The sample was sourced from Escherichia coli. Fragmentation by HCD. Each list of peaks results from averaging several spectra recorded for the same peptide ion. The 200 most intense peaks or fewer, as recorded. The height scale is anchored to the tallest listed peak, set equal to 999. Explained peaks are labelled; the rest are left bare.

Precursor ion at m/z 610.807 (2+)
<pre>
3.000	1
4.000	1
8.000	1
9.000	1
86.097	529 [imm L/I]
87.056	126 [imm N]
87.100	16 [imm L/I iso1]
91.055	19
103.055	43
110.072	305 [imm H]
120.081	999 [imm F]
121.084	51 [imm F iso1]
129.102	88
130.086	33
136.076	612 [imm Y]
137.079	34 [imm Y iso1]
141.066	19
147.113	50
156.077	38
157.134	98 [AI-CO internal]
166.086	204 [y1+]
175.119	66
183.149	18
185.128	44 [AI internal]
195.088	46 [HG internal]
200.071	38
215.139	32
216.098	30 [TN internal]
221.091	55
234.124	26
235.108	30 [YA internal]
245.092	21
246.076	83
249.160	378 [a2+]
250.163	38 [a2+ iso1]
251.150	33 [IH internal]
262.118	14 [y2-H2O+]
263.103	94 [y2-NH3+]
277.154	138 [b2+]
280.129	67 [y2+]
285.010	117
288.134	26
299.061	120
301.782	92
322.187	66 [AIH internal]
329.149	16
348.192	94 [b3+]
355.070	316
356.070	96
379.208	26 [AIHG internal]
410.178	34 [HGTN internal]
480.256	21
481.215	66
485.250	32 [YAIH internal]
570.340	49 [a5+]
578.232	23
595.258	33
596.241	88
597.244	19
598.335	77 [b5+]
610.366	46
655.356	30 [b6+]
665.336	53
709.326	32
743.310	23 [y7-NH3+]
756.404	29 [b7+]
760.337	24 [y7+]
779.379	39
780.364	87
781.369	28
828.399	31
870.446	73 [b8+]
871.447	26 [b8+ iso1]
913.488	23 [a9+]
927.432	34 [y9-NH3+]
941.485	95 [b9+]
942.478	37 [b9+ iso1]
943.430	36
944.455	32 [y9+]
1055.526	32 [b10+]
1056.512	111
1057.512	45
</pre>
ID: LYAIHGTNANF - high, 99%
Formula: C56H81N15O16
Explained intensity: 68%
Bond coverage: 9 of 10